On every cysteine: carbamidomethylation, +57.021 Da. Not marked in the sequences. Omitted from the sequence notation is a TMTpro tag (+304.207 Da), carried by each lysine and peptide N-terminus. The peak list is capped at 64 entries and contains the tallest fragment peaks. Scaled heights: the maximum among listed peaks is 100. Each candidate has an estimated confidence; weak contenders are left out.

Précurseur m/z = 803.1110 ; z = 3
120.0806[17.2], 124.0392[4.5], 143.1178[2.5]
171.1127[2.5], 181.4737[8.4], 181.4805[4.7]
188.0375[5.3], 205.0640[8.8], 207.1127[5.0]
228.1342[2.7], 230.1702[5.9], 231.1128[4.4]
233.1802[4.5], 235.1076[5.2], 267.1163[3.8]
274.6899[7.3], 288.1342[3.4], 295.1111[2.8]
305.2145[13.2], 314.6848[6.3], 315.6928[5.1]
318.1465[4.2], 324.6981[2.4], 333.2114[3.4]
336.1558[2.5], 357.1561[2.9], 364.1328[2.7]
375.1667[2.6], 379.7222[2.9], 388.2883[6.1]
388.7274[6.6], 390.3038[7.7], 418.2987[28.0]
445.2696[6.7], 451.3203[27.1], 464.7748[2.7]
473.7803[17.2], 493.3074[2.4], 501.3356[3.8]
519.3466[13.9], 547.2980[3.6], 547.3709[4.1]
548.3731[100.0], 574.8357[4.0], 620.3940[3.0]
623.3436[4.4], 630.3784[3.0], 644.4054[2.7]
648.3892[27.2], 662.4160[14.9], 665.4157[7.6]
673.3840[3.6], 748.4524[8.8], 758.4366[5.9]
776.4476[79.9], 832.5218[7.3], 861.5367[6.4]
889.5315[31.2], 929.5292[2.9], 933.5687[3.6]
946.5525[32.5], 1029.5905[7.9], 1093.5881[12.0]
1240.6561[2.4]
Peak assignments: 451.3203: y1, 548.3731: y2, 274.6899: y2^2, 662.4160: y3, 832.5218: y5, 933.5687: y6, 418.2987: b1, 519.3466: b2, 648.3892: b3, 776.4476: b4, 889.5315: b5, 946.5525: b6, 1093.5881: b7, 1240.6561: b8, 644.4054: y3-H2O, 501.3356: b2-H2O, 630.3784: b3-H2O, 758.4366: b4-H2O, 929.5292: b6-NH3, 1029.5905: b7-CH4SO, 390.3038: a1, 620.3940: a3, 748.4524: a4, 861.5367: a5, 143.1178: int(IG-CO), 171.1127: int(IG), 205.0640: int(GM[Oxidation]), 207.1127: int(FS-CO), 228.1342: int(LN), 235.1076: int(FS), 267.1163: int(M[Oxidation]F-CO), 295.1111: int(M[Oxidation]F), 318.1465: int(IGM[Oxidation]), 336.1558: int(SFT), 120.0806: imm(F), 305.2145: tag ion
Sequence: ITEQIGM[Oxidation]FSFTGLNPK - firm
Monoisotopic mass: 2406.3114 Da | Precursor mass error: -0.1 ppm | Explained intensity: 79% | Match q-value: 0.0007 | Protein match: Aspartate aminotransferase, cytoplasmic (Got1, P05201) | Specificity: one end was not made by the enzyme

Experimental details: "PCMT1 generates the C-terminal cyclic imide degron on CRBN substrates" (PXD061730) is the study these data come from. The study covers Homo sapiens and Mus musculus. Proteolysis: trypsin. The measurements used Orbitrap Eclipse as the mass spectrometer and HCD for fragmentation.